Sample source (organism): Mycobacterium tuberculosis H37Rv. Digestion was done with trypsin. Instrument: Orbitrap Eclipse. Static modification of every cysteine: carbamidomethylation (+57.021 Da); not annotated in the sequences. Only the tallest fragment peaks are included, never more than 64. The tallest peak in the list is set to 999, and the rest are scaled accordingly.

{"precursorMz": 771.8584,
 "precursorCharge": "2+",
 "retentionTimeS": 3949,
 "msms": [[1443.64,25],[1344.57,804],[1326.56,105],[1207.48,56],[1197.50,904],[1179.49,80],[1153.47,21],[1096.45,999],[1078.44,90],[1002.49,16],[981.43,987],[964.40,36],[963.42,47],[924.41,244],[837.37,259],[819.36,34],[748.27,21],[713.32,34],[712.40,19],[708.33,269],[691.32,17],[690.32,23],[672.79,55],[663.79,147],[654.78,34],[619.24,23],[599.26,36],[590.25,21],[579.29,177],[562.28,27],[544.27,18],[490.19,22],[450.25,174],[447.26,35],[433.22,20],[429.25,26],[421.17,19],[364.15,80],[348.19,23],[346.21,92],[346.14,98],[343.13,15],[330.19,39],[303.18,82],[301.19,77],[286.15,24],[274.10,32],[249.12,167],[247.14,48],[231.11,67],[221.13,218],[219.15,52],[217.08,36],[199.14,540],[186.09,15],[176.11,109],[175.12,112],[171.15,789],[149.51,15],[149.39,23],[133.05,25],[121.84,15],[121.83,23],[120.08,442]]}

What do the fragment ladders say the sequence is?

The precursor is at m/z 771.8584, its charge is 2+, and its neutral mass is 1541.702 Da.

y series read C-terminus first; origin at water plus a proton (19.018):
y1 175.12: +156.10 = R
y2 303.18: +128.06 = Q
y3 450.25: +147.07 = F
y4 579.29: +129.04 = E
y5 708.33: +129.04 = E
y6 837.37: +129.04 = E
y7 924.41: +87.04 = S
y8 981.43: +57.02 = G
y9 1096.45: +115.02 = D
y10 1197.50: +101.05 = T
y11 1344.57: +147.07 = F
y12 1443.64: +99.07 = V
From the final y ion to the whole peptide (MH+): 99.07 = V

We read the b series from the N-terminus, starting from a proton (1.007):
b2 199.14: +198.13 = maybe V + V
b3 346.21: +147.07 = F
b4 447.26: +101.05 = T
b5 562.28: +115.02 = D

VVFTDGSEEEFQR is the matched peptide, and its calculated mass is 1541.700 Da.

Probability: 0.99
Matched peaks:
ion	m/z
y9	1096.45
y8	981.43
y10	1197.50
y11	1344.57
a2	171.15
b2	199.14
imm. F	120.08
y5	708.33
y6	837.37
y7	924.41
int. FT-CO	221.13
y4	579.29
y3	450.25
int. FT	249.12
y11-H2O++	663.79
y1	175.12
y11-H2O	1326.56
int. FTD-H2O	346.14
b3	346.21
y9-H2O	1078.44
y2	303.18
int. FTD	364.15
y10-H2O	1179.49
int. FT-H2O	231.11
y11++	672.79
int. VF-CO	219.15
int. VF	247.14
y8-H2O	963.42
y8-NH3	964.40
int. TD	217.08
y10++	599.26
b4	447.26
y6-H2O	819.36
y12-H2O++	713.32
int. TDG	274.10
b5	562.28
b4-H2O	429.25
y12	1443.64
y2-NH3	286.15
y5-H2O	690.32
int. VFT	348.19
y10-H2O++	590.25
y3-NH3	433.22
int. FTDG	421.17
b5-H2O	544.27